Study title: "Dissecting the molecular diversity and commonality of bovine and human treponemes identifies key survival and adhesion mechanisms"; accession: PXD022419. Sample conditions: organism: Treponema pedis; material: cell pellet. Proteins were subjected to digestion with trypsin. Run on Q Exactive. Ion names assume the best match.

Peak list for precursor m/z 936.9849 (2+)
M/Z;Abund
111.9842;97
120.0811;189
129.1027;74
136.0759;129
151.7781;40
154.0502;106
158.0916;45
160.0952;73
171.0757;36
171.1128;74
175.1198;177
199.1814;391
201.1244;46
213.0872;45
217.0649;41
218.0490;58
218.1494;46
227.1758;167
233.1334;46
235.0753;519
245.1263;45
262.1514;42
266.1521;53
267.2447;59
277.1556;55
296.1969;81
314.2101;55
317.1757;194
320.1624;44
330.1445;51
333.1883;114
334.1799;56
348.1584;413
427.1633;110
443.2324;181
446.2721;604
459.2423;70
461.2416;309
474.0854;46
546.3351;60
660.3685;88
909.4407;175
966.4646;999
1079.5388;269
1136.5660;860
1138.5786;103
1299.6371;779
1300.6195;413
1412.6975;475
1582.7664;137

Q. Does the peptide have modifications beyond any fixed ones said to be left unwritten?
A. Yes, namely oxidation on M4.

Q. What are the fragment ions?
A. 175.1198 -> y1 +R, 262.1514 -> y2 +S, 333.1883 -> y3 +A, 446.2721 -> y4 +I, 909.4407 -> y8, 966.4646 -> y9 +G, 1079.5388 -> y10 +L, 1136.5660 -> y11 +G, 1299.6371 -> y12 +Y, 1412.6975 -> y13 +L, 227.1758 -> b2 +II, 314.2101 -> b3 +S, 461.2416 -> b4 +M(+15.99), 158.0916 -> y1-NH3, 245.1263 -> y2-NH3, 296.1969 -> b3-H2O, 443.2324 -> b4-H2O, 199.1814 -> a2, 171.1128 -> int(GL), 201.1244 -> int(IS), 217.0649 -> int(SM(+15.99)-H2O), 235.0753 -> int(SM(+15.99)), 277.1556 -> int(LY), 348.1584 -> int(ISM(+15.99)), 120.0811 -> imm(F), 136.0759 -> imm(Y)

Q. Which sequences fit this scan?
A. IISM(+15.99)LYGLGSNFDIASR
Conf.: secure, 99%

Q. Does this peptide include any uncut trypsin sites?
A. There are none.

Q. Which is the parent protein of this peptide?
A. ornithine decarboxylase (TPE_1508, S6A023, Treponema pedis), residues 62 to 78.

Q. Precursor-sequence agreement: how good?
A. Compared with the calculated m/z (936.9798), the error amounts to +5.4 ppm.

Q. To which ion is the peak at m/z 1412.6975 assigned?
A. You are looking at y13 at m/z 1412.6975, which corresponds to the last 13 residues (LYGLGSNFDIASR), charge 1+.